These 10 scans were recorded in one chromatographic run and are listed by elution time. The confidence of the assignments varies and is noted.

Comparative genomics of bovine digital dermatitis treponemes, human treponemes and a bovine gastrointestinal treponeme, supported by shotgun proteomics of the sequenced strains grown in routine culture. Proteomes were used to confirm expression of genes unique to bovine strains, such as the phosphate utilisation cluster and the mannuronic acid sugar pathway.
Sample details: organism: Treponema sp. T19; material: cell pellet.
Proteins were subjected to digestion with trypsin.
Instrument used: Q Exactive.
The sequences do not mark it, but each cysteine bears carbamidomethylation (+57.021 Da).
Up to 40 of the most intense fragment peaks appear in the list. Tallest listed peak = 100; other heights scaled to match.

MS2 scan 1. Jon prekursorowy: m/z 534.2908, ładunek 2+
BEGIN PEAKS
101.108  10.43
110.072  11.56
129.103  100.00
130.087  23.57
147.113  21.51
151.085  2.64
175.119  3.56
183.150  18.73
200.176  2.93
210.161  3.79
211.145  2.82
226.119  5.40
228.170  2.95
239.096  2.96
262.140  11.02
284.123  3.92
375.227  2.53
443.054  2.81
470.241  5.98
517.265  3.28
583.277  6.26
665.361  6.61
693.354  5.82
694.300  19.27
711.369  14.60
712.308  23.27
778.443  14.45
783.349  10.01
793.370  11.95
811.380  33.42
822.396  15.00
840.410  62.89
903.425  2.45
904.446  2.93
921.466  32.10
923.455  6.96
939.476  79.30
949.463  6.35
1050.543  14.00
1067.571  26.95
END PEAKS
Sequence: KVEQSVIDK, carrying a sodium ion in place of a proton (+21.982 Da) at an undetermined site (fairly confident)
Assignments: a1 101.108 | y1-H2O 129.103 | y1-NH3 130.087 | y1 147.113 | a2 200.176 | b2-H2O 210.161 | b2-NH3 211.145 | b2 228.170 | y2 262.140 | y3 375.227 | y8^2+ 470.241 | a6 665.361 | b6 693.354 | y7-H2O 822.396 | y7 840.410 | b8-NH3 904.446 | b8 921.466 | y8 939.476 | p 1067.571

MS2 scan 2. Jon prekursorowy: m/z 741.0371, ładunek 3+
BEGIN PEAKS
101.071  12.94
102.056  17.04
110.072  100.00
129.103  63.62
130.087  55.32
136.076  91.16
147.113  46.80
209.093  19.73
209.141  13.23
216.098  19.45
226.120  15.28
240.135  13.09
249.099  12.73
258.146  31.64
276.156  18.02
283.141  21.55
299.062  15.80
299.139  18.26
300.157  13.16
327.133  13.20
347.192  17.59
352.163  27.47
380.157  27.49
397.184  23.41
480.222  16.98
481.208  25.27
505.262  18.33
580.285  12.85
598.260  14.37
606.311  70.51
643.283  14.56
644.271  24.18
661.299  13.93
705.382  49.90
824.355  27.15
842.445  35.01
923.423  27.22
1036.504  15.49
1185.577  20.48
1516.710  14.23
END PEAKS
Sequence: KN(-17.03)GNTYYVLTNQHVTGTAEK (tentative); KNGN(-17.03)TYYVLTNQHVTGTAEK (doubtful)
Assignments (top candidate): immonium Q 101.071 | immonium E 102.056 | immonium H 110.072 | y1-H2O 129.103 | y1-NH3 130.087 | immonium Y 136.076 | y1 147.113 | b2-NH3 209.093 | int(NT) 216.098 | b2 226.120 | y2-H2O 258.146 | y2 276.156 | b3 283.141 | int(YY-CO) 299.139 | int(YY) 327.133 | y3 347.192 | b4-NH3 380.157 | b4 397.184 | b5-H2O 480.222 | b5-NH3 481.208 | y5 505.262 | y6 606.311 | b6-H2O 643.283 | b6-NH3 644.271 | b6 661.299 | y7 705.382 | b7 824.355 | y8 842.445 | b8 923.423 | b9 1036.504 | y11 1185.577 | b13 1516.710

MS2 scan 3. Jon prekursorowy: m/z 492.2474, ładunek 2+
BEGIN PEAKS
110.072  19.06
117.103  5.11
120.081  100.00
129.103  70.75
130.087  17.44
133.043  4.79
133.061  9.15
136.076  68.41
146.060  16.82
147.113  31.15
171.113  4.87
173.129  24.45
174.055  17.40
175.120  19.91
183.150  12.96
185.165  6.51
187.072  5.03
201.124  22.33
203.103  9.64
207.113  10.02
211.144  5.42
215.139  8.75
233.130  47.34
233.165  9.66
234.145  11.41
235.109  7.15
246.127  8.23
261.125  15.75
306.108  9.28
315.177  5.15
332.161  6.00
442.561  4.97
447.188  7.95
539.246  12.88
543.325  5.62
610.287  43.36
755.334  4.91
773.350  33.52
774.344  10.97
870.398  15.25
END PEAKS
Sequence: LPYADW(+3.99)SK (fairly confident)
PTMs: oxidation to kynurenine on W6
Mass error: +4.3 ppm
Matched intensity: 48%
Assignments: y1-H2O 129.103 | y1-NH3 130.087 | immonium Y 136.076 | y1 147.113 | a2 183.150 | b2 211.144 | y2 234.145 | y4-H2O^2+ 261.125 | int(PYA) 332.161 | int(PYAD) 447.188 | y4 539.246 | y5 610.287 | y6-H2O 755.334 | y6 773.350 | y7 870.398

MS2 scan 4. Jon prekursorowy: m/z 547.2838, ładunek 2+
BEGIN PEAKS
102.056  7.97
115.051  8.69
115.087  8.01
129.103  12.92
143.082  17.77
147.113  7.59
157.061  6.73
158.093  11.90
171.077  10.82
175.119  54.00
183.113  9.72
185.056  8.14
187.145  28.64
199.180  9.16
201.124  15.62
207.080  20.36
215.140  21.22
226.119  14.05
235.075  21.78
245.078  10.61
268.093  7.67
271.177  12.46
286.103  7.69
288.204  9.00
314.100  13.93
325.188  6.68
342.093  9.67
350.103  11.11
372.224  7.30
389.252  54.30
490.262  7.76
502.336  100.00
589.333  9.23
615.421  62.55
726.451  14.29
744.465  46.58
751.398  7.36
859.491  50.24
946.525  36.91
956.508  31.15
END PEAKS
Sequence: M(+15.99)SDEIITLR (leaning)
Assignments: immonium E 102.056 | y1-NH3 158.093 | b2-CH4SO 171.077 | y1 175.119 | int(IT-CO) 187.145 | a2 207.080 | int(IT) 215.140 | b2 235.075 | int(DE) 245.078 | y2-NH3 271.177 | b3-CH4SO 286.103 | y2 288.204 | b3 350.103 | y3-NH3 372.224 | y3 389.252 | y4 502.336 | y5 615.421 | y6-H2O 726.451 | y6 744.465 | y7 859.491 | y8 946.525

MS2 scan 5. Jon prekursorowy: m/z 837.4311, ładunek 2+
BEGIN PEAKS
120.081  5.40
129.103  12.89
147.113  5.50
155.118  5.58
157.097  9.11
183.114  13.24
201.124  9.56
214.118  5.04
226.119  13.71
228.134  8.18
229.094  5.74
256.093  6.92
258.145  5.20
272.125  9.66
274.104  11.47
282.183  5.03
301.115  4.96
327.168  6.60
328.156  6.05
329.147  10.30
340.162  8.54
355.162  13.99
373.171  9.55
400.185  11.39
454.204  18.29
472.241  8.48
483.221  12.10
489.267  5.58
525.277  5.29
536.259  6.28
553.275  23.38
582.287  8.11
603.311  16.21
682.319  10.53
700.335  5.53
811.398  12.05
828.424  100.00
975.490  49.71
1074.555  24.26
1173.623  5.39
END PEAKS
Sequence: VGAGDTVVFPQNNVEK (leaning)
Assignments: immonium F 120.081 | a2 129.103 | y1 147.113 | b2 157.097 | int(TV-H2O) 183.114 | int(TV) 201.124 | int(NV) 214.118 | int(PQ) 226.119 | b3 228.134 | int(NN) 229.094 | int(GDT-H2O) 256.093 | y2-H2O 258.145 | int(GDT) 274.104 | int(GAGD) 301.115 | int(PQN) 340.162 | int(GDTV) 373.171 | b5 400.185 | int(PQNN) 454.204 | y4-NH3 472.241 | b6-H2O 483.221 | y4 489.267 | int(PQNNV) 553.275 | b7-H2O 582.287 | y5 603.311 | int(PQNNVE) 682.319 | y7-NH3 811.398 | y7 828.424 | y8 975.490 | y9 1074.555 | y10 1173.623

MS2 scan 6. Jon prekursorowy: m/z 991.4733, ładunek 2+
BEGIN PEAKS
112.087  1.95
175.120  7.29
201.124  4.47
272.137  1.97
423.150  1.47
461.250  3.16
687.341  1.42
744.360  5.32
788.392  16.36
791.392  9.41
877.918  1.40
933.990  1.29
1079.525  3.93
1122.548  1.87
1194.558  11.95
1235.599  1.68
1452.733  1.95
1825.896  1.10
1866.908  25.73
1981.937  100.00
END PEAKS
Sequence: DIGDESILTIDTPETANR with a sodium ion in place of a proton (+21.982 Da); the site is not settled (tentative)
Assignments: immonium R-NH3 112.087 | y1 175.120 | a2 201.124 | y2-NH3 272.137 | b4 423.150 | y4 461.250 | y6 687.341 | y7 788.392 | b10 1079.525 | b11 1194.558 | y17 1866.908 | p 1981.937

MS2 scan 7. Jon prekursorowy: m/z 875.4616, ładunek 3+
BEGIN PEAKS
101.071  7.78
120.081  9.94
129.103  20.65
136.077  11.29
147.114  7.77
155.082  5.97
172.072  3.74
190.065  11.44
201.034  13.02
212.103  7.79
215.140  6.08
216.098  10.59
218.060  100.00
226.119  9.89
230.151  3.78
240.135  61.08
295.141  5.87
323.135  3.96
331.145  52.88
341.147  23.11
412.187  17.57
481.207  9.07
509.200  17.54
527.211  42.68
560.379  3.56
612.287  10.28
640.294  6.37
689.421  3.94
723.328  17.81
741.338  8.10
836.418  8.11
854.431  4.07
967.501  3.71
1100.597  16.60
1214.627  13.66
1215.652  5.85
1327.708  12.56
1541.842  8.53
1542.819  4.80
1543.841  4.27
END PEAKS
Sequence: GCLLPGADADITIINPNAEEALTKK (tentative)
Assignments: y1-H2O 129.103 | y1 147.114 | a2 190.065 | b2 218.060 | int(PGA) 226.119 | b3 331.145 | int(PGAD) 341.147 | int(PNAE) 412.187 | int(PGADAD) 527.211 | y5 560.379 | y6 689.421 | y10 1100.597 | y14 1541.842

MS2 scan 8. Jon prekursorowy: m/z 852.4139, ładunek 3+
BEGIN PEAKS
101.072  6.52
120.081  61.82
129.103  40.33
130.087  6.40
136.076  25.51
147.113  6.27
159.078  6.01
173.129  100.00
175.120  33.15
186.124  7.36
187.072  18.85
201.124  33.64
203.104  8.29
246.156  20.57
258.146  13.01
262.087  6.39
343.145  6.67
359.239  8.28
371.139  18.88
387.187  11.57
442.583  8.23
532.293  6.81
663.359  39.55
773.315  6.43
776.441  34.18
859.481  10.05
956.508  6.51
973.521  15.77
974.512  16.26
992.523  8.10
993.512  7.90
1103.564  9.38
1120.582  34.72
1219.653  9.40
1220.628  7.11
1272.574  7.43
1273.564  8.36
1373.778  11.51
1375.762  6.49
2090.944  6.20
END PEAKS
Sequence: SLGEIGKNDNDEVFNM(+15.99)INW(+3.99)IAR (tentative)
Assignments: immonium F 120.081 | int(GE-CO) 159.078 | a2 173.129 | y1 175.120 | int(GK) 186.124 | int(GE) 187.072 | b2 201.124 | y2 246.156 | b3 258.146 | int(NM(+15.99)) 262.087 | y3 359.239 | b4 387.187 | y4-NH3 532.293 | y5 663.359 | y6 776.441 | y7-CH4SO 859.481 | y8-CH4SO 973.521 | b12 1272.574

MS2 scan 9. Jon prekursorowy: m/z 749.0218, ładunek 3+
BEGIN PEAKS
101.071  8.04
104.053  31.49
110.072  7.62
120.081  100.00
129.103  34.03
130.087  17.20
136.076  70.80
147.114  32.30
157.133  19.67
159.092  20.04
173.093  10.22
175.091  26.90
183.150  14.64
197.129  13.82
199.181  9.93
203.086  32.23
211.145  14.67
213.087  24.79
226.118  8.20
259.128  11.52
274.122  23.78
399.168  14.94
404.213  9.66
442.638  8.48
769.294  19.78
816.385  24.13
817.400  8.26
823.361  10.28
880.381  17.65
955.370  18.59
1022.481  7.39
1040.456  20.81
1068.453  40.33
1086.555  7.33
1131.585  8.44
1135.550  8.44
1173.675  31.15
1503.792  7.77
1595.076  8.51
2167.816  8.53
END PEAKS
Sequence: MAAFNPDWIIALGGGSAM(+15.99)DAAK, carrying a sodium ion in place of a proton (+21.982 Da) at an undetermined site (tentative)
Assignments: immonium M 104.053 | immonium F 120.081 | y1-H2O 129.103 | y1-NH3 130.087 | y1 147.114 | immonium W 159.092 | a2 175.091 | b2 203.086 | b3 274.122 | y4 404.213 | b7 769.294 | y10-CH4SO 816.385 | y9 823.361 | y10 880.381 | b8 955.370 | a9 1040.456 | b9 1068.453

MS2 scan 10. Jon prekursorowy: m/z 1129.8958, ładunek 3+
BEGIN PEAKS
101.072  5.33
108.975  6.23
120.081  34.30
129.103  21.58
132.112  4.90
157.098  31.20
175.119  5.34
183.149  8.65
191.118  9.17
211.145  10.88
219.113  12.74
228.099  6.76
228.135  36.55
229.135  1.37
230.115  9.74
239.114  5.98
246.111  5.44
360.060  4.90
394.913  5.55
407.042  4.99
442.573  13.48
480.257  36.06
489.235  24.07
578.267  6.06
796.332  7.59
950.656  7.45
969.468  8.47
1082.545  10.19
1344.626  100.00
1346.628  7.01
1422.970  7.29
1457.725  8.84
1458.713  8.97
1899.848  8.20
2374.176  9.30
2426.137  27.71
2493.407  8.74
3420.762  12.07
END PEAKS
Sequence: GVAFTQSSAIPLYDLTHEIPAYSIW(+31.99)DAAYR (doubtful)
Assignments: immonium Q 101.072 | immonium F 120.081 | a2 129.103 | b2 157.098 | y1 175.119 | int(IP-CO) 183.149 | int(AF-CO) 191.118 | int(IP) 211.145 | int(AF) 219.113 | int(SSA-H2O) 228.099 | b3 228.135 | int(TQ) 230.115 | int(TH) 239.114 | int(SSA) 246.111 | y4 480.257 | int(PLYD) 489.235 | y6-NH3 796.332 | y16^2+ 969.468 | y11 1344.626 | y12 1457.725